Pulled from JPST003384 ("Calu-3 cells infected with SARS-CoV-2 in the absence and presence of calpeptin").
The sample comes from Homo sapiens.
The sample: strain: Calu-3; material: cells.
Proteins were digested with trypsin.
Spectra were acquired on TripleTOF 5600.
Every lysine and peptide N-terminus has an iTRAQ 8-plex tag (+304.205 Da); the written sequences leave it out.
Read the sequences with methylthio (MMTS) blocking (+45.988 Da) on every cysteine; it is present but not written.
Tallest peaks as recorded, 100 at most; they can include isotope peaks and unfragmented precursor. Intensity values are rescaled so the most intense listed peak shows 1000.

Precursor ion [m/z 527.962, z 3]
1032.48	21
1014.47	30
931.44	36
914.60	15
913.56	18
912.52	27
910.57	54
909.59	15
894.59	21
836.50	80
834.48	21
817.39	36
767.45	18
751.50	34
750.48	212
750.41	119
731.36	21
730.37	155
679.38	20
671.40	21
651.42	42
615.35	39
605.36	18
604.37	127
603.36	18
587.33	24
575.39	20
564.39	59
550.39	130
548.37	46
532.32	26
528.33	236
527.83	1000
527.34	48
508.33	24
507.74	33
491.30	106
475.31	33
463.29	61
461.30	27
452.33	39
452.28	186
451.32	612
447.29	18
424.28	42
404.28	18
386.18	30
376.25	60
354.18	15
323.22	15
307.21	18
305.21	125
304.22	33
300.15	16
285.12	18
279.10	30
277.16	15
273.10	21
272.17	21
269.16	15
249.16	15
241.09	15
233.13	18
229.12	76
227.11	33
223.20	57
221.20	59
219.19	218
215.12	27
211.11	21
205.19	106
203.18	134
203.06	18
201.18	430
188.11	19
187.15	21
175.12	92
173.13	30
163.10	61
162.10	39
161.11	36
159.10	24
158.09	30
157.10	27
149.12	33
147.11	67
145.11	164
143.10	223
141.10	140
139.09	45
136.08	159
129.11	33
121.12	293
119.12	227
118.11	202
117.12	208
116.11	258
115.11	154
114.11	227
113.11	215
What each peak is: 451.32 y_1+ +K; 550.39 y_2+ +V; 452.28 b_1+ +F; 615.35 b_2+ +Y; 730.37 b_3+ +D; 817.39 b_4+ +S; 931.44 b_5+ +N; 1032.48 b_6+ +T; 1014.47 b_6-H2O+; 424.28 a_1+; 136.08 Y immonium; 305.21 whole tag; 113.11 reporter ion; 114.11 reporter ion; 115.11 reporter ion; 116.11 reporter ion; 117.12 reporter ion; 118.11 reporter ion; 119.12 reporter ion; 121.12 reporter ion; 452.33 y_1+ isotope
Candidate: FYDSNTVK, confident, 99%
Modified residues: only the fixed ones | Molecular formula: C58[13C]14H112N16[15N]2O21 | Calculated monoisotopic mass: 1580.8660 Da | Cleavages seen: 7 of 7 | Source protein: Serine/threonine-protein kinase PAK 2 (PAK2, Q13177) | Protein positions: 129-136 | Residues the ladder does not order: none